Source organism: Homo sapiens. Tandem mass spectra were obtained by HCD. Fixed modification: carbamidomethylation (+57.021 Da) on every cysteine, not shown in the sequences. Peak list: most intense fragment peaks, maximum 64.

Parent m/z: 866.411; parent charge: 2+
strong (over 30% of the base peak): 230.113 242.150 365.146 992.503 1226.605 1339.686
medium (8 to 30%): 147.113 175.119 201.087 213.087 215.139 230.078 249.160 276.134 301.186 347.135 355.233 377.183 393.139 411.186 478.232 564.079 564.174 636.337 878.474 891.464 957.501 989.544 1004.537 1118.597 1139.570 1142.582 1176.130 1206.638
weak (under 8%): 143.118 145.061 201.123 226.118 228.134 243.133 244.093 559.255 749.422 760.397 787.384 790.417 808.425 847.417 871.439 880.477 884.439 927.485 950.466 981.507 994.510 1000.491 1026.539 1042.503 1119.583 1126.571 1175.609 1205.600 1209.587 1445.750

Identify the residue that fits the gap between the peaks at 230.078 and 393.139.
Subtraction gives 163.061, which matches the residue mass of tyrosine (Y) (163.063).

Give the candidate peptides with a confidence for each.
GN[+0.9840]GYISFNELNDLFK
Conf.: 99%

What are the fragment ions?
145.06: a2 | 147.11: y1 | 230.08: b3 | 365.15: a4 | 393.14: b4 | 636.34: y5 | 749.42: y6 | 878.47: y7 | 992.50: y8 | 1139.57: y9 | 1209.59: y10-NH3 | 1226.61: y10 | 1339.69: y11

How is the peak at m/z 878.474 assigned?
The ion y7 gives the peak at m/z 878.474; it corresponds to the last 7 residues (ELNDLFK), charge 1+.

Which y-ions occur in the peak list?
y1, y5, y6, y7, y8, y9, y10 and y11.

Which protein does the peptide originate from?
Plastin-2 (LCP1, P13796), residues 25 to 39.

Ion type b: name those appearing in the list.
b3 and b4.